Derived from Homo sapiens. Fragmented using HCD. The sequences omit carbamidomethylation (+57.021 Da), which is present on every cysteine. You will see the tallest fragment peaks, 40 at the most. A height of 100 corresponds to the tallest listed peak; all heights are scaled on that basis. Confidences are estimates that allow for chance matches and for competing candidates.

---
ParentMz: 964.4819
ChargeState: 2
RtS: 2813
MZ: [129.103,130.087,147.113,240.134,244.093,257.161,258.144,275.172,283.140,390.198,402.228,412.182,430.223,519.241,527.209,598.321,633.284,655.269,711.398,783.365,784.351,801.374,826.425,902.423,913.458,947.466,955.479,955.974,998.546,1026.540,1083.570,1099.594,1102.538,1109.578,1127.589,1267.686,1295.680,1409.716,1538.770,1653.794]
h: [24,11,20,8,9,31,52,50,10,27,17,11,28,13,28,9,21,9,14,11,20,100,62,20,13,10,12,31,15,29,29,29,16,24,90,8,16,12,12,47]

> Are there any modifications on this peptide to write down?
No, there is none to report.

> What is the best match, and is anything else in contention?
RCIPALDSLTPANEDQK (confident, 99%)

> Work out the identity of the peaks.
129.10 is y1-H2O, 130.09 is y1-NH3, 147.11 is y1, 244.09 is int. NE, 257.16 is y2-H2O, 258.14 is y2-NH3, 275.17 is y2, 283.14 is int. PAN, 390.20 is y3, 402.23 is a3, 412.18 is int. PANE, 430.22 is b3, 519.24 is y4, 527.21 is int. PANED, 633.28 is y5, 655.27 is int. PANEDQ, 711.40 is b6, 783.37 is y7-H2O, 784.35 is y7-NH3, 801.37 is y7, 826.43 is b7, 902.42 is y8, 913.46 is b8, 955.48 is p-H2O^2, 955.97 is p-NH3^2, 998.55 is a9, 1026.54 is b9, 1099.59 is a10, 1102.54 is y10, 1109.58 is b10-H2O, 1127.59 is b10, 1267.69 is a12, 1295.68 is b12, 1409.72 is b13, 1538.77 is b14, 1653.79 is b15

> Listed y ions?
y1, y2, y3, y4, y5, y7, y8 and y10.

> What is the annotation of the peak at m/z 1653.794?
What appears at m/z 1653.794 is b15, namely the first 15 residues (RCIPALDSLTPANED), charge 1+.

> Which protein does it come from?
60 kDa heat shock protein, mitochondrial (HSPD1, P10809), residues 446 to 462.